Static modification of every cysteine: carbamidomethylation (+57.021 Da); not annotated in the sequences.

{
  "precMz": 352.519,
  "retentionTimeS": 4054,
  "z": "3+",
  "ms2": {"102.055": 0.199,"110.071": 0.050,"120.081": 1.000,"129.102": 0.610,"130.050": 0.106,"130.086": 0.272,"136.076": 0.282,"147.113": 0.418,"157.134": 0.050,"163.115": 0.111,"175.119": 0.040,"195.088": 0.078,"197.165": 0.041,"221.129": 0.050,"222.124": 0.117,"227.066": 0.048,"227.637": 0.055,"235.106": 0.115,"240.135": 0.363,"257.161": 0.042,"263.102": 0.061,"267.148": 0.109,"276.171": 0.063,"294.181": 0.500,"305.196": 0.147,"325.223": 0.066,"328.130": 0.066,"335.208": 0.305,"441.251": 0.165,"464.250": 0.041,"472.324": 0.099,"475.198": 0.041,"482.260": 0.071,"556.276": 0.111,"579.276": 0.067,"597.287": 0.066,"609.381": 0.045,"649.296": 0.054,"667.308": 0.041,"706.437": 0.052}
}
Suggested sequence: EKLEDFFK, very high
PTMs: none
Intensity explained: 66%
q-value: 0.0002
Observed mass: 1054.535 Da
Residues whose order the peaks leave open: E1-E4
Peaks accounted for: 102.055 [a1], 120.081 [F immonium], 129.102 [y1-H2O], 130.086 [y1-NH3], 147.113 [y1], 221.129 [y3++], 235.106 [DF-CO internal], 240.135 [b2-H2O], 263.102 [DF internal], 276.171 [y2-H2O], 294.181 [y2], 441.251 [y3], 482.260 [b4-H2O], 556.276 [y4], 597.287 [b5-H2O], 667.308 [y5-H2O]

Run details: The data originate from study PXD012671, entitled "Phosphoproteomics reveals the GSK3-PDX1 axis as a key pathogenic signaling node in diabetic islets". The study covers Homo sapiens and Mus musculus. Sample details: material: pancreatic islets. Proteins were cut into peptides with trypsin. Instrument: Q Exactive; fragmentation: HCD.